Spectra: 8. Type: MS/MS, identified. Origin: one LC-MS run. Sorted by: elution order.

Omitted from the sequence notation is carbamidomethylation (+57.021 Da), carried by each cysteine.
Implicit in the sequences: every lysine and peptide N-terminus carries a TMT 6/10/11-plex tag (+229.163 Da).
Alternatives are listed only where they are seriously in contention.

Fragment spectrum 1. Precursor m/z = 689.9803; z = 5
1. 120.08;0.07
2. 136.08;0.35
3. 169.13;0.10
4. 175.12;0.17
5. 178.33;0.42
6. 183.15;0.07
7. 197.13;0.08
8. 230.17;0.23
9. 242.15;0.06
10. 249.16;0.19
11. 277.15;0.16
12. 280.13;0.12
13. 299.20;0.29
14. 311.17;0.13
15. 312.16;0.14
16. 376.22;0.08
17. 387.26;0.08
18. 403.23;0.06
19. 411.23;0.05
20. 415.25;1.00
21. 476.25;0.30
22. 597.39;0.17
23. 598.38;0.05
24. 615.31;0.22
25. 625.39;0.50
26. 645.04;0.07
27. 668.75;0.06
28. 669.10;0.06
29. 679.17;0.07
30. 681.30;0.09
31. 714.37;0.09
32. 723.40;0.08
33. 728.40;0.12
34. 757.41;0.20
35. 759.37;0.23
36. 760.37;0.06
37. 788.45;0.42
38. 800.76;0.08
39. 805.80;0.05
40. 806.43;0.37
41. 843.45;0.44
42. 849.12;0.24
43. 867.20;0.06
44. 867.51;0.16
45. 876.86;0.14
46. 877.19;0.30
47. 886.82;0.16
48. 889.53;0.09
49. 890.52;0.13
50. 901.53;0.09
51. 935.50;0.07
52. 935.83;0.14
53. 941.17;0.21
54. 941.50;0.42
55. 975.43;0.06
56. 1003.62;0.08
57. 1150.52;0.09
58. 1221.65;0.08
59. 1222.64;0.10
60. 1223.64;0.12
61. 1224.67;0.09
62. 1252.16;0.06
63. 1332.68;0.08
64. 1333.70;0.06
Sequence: GQPIYIQFSNHKELKTDSSPNQAR, 0.90
Ions assigned: y1 (175.12), y7 (759.37), y11^2+ (723.40), y15^3+ (728.40), y16^3+ (757.41), y17^3+ (806.43), y18^3+ (849.12), y19^3+ (886.82), y20^3+ (941.17), b2 (415.25), b4 (625.39), b5 (788.45), b6 (901.53), a2 (387.26), a4 (597.39), IQ internal (242.15), IY-28 internal (249.16), IY internal (277.15), IQFS internal (476.25), immonium F (120.08), immonium Y (136.08), intact tag (230.17), y20^3+ 13C (941.50)

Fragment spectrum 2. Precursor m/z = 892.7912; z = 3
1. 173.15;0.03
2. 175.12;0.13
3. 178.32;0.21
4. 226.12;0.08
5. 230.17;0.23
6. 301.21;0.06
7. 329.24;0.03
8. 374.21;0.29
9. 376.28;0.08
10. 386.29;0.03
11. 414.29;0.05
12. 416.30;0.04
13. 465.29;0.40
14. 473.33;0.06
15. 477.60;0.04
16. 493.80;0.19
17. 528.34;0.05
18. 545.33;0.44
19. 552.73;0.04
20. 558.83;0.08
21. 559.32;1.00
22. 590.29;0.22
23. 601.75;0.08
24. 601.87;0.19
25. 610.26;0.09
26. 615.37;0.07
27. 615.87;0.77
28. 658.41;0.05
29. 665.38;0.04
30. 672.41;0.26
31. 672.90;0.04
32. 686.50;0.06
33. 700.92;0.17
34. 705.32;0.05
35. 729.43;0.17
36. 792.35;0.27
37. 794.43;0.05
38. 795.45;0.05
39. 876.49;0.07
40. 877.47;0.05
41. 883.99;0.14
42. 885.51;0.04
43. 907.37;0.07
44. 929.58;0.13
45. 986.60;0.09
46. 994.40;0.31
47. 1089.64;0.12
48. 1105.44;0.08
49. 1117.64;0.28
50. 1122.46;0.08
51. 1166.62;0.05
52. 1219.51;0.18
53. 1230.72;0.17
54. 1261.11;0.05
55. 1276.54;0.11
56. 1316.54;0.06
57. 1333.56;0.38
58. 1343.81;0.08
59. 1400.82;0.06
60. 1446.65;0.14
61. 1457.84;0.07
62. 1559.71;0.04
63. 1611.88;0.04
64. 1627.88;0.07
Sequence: VKGADGMILGGPQSDSDTDAQR, 0.99
Ions assigned: y1 (175.12), y3 (374.21), y5 (590.29), y6 (705.32), y7 (792.35), y8 (907.37), y9 (994.40), y10 (1122.46), y11 (1219.51), y11^2+ (610.26), y12 (1276.54), y13 (1333.56), y14 (1446.65), y15 (1559.71), b1 (329.24), b2 (686.50), b5 (929.58), b5^2+ (465.29), b6 (986.60), b6^2+ (493.80), b7 (1117.64), b7^2+ (559.32), b8 (1230.72), b8^2+ (615.87), b9 (1343.81), b9^2+ (672.41), b10 (1400.82), b10^2+ (700.92), b11 (1457.84), b11^2+ (729.43), b14^2+ (885.51), y10-17 (1105.44), y10-18^2+ (552.73), y11-17^2+ (601.75), y13-17 (1316.54), b14-18^2+ (876.49), a7 (1089.64), PQ internal (226.12), intact tag (230.17)

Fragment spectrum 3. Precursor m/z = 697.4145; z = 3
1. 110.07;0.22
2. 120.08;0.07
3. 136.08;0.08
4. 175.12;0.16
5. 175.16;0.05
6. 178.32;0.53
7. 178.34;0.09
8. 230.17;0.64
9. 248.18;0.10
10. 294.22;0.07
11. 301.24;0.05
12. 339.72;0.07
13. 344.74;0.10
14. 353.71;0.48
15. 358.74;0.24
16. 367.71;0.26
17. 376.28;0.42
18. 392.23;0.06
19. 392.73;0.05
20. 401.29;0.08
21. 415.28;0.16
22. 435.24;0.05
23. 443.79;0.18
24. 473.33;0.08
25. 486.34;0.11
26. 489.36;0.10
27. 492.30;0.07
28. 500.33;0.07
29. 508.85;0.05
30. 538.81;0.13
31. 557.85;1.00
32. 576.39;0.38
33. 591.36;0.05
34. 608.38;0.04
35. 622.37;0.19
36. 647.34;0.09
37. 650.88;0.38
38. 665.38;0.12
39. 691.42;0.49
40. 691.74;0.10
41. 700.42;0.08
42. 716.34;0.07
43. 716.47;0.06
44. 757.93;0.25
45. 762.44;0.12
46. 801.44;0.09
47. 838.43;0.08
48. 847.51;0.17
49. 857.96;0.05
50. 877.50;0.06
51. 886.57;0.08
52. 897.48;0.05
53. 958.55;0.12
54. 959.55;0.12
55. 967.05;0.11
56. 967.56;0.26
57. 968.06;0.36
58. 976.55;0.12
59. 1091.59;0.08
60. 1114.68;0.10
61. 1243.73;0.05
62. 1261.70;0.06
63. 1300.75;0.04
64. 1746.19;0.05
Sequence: KELGLDEGVDSLK, 0.99
Ions assigned: y1 (376.28), y2 (489.36), y3 (576.39), y4 (691.42), y6 (847.51), y7 (976.55), y8 (1091.59), b1^2+ (294.22), b2 (716.47), b2^2+ (358.74), b3^2+ (415.28), b4 (886.57), b4^2+ (443.79), b5^2+ (500.33), b6 (1114.68), b6^2+ (557.85), b7 (1243.73), b7^2+ (622.37), b8 (1300.75), b8^2+ (650.88), b9^2+ (700.42), b10^2+ (757.93), b11^2+ (801.44), y7-18 (958.55), prec-17^3+ (691.74), intact tag (230.17), y7-18 13C (959.55)

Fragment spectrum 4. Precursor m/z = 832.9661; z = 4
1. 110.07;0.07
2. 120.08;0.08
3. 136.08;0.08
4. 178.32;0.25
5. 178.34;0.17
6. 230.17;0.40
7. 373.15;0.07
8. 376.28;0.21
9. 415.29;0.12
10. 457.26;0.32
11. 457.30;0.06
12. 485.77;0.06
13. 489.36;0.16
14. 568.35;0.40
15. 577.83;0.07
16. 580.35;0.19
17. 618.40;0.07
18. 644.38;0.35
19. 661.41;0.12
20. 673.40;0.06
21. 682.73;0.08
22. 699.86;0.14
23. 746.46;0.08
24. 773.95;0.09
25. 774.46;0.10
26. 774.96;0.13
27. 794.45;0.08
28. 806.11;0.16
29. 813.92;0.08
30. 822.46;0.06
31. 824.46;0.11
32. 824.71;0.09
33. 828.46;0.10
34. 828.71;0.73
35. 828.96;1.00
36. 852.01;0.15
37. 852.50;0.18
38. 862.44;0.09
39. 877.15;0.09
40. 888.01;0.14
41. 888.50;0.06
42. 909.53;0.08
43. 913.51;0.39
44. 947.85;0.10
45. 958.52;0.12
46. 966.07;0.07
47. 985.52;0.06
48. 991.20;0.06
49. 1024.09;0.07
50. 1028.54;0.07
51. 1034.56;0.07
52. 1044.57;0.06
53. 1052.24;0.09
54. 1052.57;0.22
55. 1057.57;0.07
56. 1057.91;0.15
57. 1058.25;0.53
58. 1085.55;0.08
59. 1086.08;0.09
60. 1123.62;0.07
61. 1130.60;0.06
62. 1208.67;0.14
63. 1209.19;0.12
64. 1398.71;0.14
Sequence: ARPFPDGLAEDIDKGEVSARQELK, 0.99
Ions assigned: y1 (376.28), y2 (489.36), y3 (618.40), y4 (746.46), y8^2+ (580.35), y10^2+ (673.40), y11^2+ (852.01), y11^3+ (568.35), y12^2+ (909.53), y13^2+ (966.07), y13^3+ (644.38), y14^3+ (682.73), y16^2+ (1123.62), y18^2+ (1208.67), y18^3+ (806.11), b2 (457.30), b6 (913.51), b6^2+ (457.26), b7^2+ (485.77), b9^2+ (577.83), b11 (1398.71), b11^2+ (699.86), b13^2+ (813.92), prec-18^4+ (828.46), prec-17^4+ (828.71), KG internal (415.29), immonium F (120.08), intact tag (230.17), prec-17^4+ 13C (828.96)

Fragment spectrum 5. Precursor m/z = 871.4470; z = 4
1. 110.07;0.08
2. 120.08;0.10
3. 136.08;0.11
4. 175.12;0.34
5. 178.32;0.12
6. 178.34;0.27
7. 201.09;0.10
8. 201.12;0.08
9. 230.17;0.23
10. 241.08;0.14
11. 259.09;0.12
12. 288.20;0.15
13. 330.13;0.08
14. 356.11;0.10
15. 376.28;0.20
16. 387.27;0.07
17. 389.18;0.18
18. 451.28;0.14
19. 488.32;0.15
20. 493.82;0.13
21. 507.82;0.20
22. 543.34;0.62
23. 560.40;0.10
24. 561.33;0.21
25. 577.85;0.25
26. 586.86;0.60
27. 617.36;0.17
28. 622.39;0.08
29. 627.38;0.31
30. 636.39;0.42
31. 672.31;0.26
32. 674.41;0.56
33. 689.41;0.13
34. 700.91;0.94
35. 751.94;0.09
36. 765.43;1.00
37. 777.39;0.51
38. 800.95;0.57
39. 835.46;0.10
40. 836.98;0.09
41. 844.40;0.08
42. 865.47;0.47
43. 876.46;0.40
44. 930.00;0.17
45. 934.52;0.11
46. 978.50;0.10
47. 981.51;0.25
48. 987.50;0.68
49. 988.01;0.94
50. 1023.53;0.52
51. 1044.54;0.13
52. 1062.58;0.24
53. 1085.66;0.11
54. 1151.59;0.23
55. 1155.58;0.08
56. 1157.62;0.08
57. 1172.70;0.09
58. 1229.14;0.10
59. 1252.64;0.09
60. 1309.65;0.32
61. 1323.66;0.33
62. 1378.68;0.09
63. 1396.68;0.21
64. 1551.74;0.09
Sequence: KAENIASVEEAEEDLSGTQFVCETVIR, 0.99
Ions assigned: y1 (175.12), y2 (288.20), y3 (387.27), y4 (488.32), y5 (617.36), y6 (777.39), y7 (876.46), y8 (1023.53), y9 (1151.59), y10 (1252.64), y11 (1309.65), y12 (1396.68), b4^2+ (451.28), b5^2+ (507.82), b6 (1085.66), b6^2+ (543.34), b7 (1172.70), b7^2+ (586.86), b8^2+ (636.39), b9^2+ (700.91), b10^2+ (765.43), b11^2+ (800.95), b12^2+ (865.47), b13^2+ (930.00), b14^2+ (987.50), y12-18 (1378.68), b7-18^2+ (577.85), b8-18^2+ (627.38), b14-18^2+ (978.50), AE internal (201.09), LS internal (201.12), EE-18 internal (241.08), EE internal (259.09), EEA internal (330.13), immonium F (120.08), intact tag (230.17), b14^2+ 13C (988.01)

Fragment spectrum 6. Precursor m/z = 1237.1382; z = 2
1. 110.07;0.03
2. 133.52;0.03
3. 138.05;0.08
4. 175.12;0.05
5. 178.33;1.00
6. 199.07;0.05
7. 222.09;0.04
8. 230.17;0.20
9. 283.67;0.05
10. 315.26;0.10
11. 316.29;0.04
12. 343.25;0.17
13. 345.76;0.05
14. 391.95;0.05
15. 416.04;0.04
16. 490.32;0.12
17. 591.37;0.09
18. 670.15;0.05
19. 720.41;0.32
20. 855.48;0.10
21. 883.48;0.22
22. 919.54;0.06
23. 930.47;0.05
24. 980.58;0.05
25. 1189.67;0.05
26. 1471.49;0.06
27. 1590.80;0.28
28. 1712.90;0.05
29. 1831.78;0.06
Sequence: LFTEYPCGSGNVYAGVLAVAR, 0.90
Ions assigned: y1 (175.12), y9 (919.54), y12 (1189.67), y16 (1590.80), b1 (343.25), b2 (490.32), b3 (591.37), b4 (720.41), b5 (883.48), a1 (315.26), a5 (855.48), intact tag (230.17)

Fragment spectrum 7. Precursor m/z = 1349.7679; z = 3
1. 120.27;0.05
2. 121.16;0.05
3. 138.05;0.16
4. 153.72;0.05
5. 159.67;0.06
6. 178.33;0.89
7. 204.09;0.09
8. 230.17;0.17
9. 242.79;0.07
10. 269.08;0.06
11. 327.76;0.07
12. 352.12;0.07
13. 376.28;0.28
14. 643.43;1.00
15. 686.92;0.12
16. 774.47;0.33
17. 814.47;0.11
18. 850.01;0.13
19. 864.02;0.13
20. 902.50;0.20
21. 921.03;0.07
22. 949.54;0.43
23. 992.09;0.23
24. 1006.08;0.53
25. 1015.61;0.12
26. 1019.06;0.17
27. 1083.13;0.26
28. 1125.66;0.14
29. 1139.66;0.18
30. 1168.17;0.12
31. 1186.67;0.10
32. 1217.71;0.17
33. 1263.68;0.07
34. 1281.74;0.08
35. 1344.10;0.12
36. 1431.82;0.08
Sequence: GSLGATGEIKGPTVGGGLPGIGVQGLEGNLQMPGIK, 0.90
Ions assigned: y1 (376.28), y4 (643.43), y5 (774.47), y7 (1015.61), y9 (1186.67), y18^2+ (1019.06), b10^2+ (686.92), b13^2+ (814.47), b14^2+ (864.02), b16^2+ (921.03), b17^2+ (949.54), b18^2+ (1006.08), b20^2+ (1083.13), b21^2+ (1139.66), b22^2+ (1168.17), b23^2+ (1217.71), b24^2+ (1281.74), prec-17^3+ (1344.10), intact tag (230.17)

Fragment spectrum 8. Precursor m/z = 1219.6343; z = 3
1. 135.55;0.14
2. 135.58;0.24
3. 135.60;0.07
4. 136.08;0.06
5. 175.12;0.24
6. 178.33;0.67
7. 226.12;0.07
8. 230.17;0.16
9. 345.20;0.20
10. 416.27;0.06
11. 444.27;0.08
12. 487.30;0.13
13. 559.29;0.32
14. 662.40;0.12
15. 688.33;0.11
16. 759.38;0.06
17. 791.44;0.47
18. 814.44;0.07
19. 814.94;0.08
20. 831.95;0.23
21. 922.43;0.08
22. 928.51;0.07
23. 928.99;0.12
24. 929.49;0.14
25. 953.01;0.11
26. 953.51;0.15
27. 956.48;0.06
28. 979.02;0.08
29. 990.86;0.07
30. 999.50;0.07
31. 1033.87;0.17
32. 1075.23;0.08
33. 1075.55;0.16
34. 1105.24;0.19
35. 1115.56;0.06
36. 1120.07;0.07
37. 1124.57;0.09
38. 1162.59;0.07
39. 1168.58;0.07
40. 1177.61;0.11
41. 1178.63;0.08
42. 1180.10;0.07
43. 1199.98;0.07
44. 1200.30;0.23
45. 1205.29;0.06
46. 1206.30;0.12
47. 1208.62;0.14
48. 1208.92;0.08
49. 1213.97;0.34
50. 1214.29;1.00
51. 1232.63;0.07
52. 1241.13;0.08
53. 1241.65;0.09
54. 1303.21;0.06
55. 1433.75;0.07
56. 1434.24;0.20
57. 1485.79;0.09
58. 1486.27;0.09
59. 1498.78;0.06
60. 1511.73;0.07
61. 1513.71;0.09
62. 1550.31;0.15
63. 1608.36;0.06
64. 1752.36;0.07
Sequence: DVDEAYMNKVELESRLEGLTDEINFLR, 0.90
Ions assigned: y1 (175.12), y5 (662.40), y6 (791.44), y10 (1177.61), y14^2+ (831.95), y16^2+ (953.01), b1 (345.20), b2 (444.27), b3 (559.29), b4 (688.33), b5 (759.38), b6 (922.43), b21^2+ (1433.75), a2 (416.27), prec-17^3+ (1213.97), immonium Y (136.08), intact tag (230.17), y16^2+ 13C (953.51), prec-17^3+ 13C (1214.29), b21^2+ 13C (1434.24)

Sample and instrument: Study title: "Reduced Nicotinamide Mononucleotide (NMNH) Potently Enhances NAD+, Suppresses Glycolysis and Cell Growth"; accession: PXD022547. The specimen is from Homo sapiens. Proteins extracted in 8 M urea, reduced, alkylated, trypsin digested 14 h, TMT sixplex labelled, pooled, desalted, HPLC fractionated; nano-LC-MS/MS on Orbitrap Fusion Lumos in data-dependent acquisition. Sample details: material: cultured cells. Proteins were subjected to digestion with trypsin. The mass spectrometer used was Orbitrap Fusion Lumos, with HCD as the fragmentation method.